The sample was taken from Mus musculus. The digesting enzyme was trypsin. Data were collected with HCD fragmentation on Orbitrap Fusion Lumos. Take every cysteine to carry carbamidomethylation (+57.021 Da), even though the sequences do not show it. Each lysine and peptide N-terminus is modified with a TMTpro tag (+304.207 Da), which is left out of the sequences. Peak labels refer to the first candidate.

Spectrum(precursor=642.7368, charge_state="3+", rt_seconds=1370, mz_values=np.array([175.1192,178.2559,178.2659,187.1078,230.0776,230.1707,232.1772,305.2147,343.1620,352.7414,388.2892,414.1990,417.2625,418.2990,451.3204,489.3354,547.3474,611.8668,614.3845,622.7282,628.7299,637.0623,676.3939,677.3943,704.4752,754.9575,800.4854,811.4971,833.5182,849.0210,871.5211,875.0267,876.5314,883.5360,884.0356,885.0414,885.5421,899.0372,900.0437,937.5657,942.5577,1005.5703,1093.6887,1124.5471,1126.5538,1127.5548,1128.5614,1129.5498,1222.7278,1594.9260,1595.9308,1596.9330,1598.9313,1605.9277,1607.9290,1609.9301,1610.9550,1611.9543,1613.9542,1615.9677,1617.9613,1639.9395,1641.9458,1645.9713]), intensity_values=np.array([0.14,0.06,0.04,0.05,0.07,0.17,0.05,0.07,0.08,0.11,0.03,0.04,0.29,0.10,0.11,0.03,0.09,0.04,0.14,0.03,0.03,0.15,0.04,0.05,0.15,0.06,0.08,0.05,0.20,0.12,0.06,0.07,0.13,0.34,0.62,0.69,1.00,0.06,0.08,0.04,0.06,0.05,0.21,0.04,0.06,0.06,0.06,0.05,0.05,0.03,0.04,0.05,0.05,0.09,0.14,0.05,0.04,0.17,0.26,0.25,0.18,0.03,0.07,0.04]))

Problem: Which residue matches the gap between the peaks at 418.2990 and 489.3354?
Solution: That is a gap of 71.0364, so it matches alanine (A) (residue mass 71.0371).

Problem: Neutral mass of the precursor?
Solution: Using (m/z − 1.00728) × 3, the mass is 1925.189 Da.

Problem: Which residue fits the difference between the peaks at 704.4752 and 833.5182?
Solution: It works out to 129.0430, which fits glutamate (E) (residue mass 129.0426).

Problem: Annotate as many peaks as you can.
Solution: y1 (175.1192), y3 (704.4752), y3++ (352.7414), y4 (833.5182), y4++ (417.2625), y6 (1005.5703), y8++ (754.9575), b1 (418.2990), b2 (489.3354), b5 (1093.6887), b5++ (547.3474), b6 (1222.7278), b6++ (611.8668), precursor-NH3+++ (637.0623), AKGD internal (676.3939), whole tag (305.2147)

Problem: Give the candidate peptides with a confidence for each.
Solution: LAKGDEPKR
Conf.: 99%
Not ruled out: none in contention

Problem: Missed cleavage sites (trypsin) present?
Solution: Number missed: 2, directly after K3 and K8.